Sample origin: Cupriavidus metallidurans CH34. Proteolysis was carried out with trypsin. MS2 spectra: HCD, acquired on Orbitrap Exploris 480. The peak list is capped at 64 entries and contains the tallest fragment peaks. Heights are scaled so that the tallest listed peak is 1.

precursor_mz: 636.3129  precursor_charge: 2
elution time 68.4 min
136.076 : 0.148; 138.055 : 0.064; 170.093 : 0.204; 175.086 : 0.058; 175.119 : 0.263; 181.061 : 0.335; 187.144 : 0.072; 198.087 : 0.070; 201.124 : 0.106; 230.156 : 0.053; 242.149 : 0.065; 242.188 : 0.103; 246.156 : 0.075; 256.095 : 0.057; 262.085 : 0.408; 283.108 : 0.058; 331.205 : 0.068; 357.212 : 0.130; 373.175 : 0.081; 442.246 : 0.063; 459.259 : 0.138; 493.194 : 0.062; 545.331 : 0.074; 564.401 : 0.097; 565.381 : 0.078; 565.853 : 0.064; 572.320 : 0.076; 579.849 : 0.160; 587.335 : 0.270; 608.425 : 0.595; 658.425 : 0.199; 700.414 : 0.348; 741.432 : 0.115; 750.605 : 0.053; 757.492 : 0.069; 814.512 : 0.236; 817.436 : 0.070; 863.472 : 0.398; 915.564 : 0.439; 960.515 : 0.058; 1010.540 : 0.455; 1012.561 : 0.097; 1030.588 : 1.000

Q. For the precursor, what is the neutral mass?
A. 1270.611 Da = 2 × (m/z − 1.00728).

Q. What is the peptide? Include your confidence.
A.
1) NM[+15.9949]FYLQNVAR	99%

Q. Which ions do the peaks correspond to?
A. 175.12: y1, 246.16: y2, 700.41: y6, 863.47: y7, 1010.54: y8, 262.09: b2, 198.09: b2-CH4SO, 136.08: Y immonium

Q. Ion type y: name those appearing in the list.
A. y1, y2, y6, y7 and y8.

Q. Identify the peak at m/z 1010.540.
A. That peak, m/z 1010.540, is y8: the last 8 residues (FYLQNVAR), charge 1+.